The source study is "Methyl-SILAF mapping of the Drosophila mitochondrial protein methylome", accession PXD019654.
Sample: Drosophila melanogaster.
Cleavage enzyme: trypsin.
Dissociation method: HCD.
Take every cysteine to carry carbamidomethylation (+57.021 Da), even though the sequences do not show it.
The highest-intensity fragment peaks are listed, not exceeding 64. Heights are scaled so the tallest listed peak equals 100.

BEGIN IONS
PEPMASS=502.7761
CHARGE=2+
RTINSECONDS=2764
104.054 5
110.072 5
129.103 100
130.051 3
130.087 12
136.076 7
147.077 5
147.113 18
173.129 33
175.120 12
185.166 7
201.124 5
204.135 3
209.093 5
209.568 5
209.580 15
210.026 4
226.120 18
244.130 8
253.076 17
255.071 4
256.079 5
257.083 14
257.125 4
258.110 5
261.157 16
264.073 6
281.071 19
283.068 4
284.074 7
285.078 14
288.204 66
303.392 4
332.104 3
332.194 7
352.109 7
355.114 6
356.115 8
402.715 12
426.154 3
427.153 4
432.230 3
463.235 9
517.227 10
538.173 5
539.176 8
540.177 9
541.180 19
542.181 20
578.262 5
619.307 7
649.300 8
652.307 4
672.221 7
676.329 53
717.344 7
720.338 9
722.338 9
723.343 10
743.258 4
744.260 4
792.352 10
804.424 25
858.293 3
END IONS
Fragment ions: y1 +R (175.12) | y2 +I (288.20) | y5 +SED (619.31) | y6 +G (676.33) | y7 +K (804.42) | y7++ (402.72) | b2 +SL (201.12) | b7 (717.34) | a2 (173.13)
Proposed peptides:
#1 SLKGSEDIR - 0.95
PTMs: none
Precursor error: +7.8 ppm
Bond coverage: 5 of 8
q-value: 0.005
Stretches of unproven order: S1-L2, S5-D7